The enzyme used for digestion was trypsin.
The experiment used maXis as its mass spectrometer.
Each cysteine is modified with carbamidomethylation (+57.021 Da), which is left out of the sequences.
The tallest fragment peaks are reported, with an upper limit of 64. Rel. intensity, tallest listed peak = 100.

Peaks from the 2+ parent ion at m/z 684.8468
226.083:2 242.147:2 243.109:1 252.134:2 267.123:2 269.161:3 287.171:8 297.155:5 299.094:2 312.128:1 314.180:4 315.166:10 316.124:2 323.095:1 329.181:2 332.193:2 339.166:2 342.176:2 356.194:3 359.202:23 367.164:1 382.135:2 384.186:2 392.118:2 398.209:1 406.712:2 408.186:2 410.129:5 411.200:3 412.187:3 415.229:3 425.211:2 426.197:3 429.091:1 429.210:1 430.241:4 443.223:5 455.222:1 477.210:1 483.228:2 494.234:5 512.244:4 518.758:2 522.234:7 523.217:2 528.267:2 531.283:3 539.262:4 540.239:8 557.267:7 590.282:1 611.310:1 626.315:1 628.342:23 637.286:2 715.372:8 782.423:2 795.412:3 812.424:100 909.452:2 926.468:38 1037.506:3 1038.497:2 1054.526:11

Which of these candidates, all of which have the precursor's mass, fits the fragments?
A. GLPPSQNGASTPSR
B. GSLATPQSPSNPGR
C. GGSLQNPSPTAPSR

C

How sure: firm, 99%
Annotated peaks: 812.424 is y8, 926.468 is y9, 628.342 is y6, 359.202 is y3, 1054.526 is y10, 315.166 is b4, 715.372 is y7, 287.171 is a4, 540.239 is b6-NH3, 557.267 is b6, 297.155 is b4-H2O, 443.223 is b5, 430.241 is y4, 1037.506 is y10-NH3, 356.194 is internal LQN, 531.283 is y5, 415.229 is a5, 426.197 is b5-NH3, 518.758 is y10-H2O^2+, 425.211 is b5-H2O, 406.712 is y8^2+, 342.176 is y3-NH3, 329.181 is internal SLQ, 611.310 is y6-NH3, 243.109 is internal QN, 455.222 is y9-NH3^2+